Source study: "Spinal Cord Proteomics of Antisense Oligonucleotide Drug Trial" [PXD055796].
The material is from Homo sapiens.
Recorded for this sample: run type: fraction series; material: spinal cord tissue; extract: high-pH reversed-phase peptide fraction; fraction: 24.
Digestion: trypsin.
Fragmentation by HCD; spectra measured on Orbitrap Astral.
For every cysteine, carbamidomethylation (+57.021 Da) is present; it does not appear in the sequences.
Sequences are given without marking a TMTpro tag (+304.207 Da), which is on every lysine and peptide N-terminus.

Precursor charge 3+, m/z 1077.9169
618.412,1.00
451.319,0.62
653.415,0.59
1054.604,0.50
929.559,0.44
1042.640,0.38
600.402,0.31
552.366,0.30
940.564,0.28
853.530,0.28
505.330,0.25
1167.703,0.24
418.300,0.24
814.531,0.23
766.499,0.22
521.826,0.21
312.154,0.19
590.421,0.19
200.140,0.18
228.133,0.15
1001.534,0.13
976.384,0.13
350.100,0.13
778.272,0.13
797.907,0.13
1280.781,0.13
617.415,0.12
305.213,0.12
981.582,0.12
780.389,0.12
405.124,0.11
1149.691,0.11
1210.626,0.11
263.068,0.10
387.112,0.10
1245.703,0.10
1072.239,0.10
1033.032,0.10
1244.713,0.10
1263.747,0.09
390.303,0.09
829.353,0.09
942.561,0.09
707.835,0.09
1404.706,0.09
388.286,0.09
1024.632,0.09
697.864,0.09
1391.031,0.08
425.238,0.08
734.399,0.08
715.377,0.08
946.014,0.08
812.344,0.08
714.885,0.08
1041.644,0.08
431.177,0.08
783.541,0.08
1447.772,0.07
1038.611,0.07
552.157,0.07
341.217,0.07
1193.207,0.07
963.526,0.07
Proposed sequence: ISIPVDISDSDMM[Oxidation]LNIINSSITTK (confidence 50%); alternatively ISIPVDISDSDM[Oxidation]MLNIINSSITTK (confidence 50%)
The fragments leave the site open.
Organism: Homo sapiens | Neutral mass: 3230.729 Da
Fragment annotation for the leading candidate: 618.412 [b3] | 451.319 [y1] | 653.415 [y3] | 1054.604 [y7] | 929.559 [b6] | 1042.640 [b7] | 600.402 [b3-H2O] | 552.366 [y2] | 940.564 [y6] | 853.530 [y5] | 505.330 [b2] | 1167.703 [y8] | 418.300 [b1] | 814.531 [b5] | 766.499 [y4] | 312.154 [internal-PVD] | 590.421 [a3] | 200.140 [internal-LN-CO] | 228.133 [internal-LN] | 1280.781 [y9] | 305.213 [tag ion] | 405.124 [internal-SDSD] | 1149.691 [y8-H2O] | 1072.239 [p-NH3+++] | 1244.713 [b9] | 1263.747 [y9-NH3] | 390.303 [a1] | 1024.632 [b7-H2O] | 425.238 [internal-IPVD] | 431.177 [internal-DISD] | 341.217 [internal-LNI]